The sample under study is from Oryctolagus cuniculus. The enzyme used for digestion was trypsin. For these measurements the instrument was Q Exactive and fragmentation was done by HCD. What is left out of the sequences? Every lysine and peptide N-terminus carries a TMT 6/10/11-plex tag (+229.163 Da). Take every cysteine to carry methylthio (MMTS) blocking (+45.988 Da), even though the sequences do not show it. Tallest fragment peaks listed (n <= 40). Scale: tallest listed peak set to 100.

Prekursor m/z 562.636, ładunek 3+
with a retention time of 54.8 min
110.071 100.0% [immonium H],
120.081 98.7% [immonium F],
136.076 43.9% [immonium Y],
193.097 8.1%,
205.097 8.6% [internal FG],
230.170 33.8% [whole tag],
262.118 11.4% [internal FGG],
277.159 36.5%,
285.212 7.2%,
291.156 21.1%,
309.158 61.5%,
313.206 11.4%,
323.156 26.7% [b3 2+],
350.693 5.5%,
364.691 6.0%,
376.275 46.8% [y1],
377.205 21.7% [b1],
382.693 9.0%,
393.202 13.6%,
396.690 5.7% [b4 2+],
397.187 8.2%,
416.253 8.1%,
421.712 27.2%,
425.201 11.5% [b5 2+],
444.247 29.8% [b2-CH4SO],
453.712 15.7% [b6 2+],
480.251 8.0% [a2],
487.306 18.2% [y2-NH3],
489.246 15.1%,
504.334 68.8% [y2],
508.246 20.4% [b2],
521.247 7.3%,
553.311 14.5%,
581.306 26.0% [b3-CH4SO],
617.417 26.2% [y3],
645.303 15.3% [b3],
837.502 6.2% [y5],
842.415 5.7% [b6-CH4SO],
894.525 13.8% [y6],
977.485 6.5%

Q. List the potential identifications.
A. {"M(ox)MHFGGYIQK": 0.98}